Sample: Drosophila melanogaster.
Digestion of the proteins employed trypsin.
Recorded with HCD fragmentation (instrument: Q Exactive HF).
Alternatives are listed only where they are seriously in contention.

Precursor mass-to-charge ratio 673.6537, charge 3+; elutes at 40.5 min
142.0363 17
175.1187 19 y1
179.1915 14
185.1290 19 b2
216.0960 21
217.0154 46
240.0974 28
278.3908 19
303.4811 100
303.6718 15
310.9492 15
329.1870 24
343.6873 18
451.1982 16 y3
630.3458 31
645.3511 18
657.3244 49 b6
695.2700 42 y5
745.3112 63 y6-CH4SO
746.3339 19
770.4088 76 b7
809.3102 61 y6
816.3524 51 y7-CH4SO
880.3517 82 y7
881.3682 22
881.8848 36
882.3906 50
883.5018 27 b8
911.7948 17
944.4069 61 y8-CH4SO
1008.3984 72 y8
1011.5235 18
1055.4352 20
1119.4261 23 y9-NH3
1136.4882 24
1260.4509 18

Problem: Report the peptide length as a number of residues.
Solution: 17 residues in total.

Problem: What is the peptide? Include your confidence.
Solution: IAEQSQLLQQANEDM(+15.99)ER
Confidence: 99%

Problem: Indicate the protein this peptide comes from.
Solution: type I protein arginine methyltransferase (Art3, Q9VFB3), residues 156 to 172.

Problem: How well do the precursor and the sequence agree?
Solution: A theoretical m/z of 673.6531 puts the error at +0.9 ppm.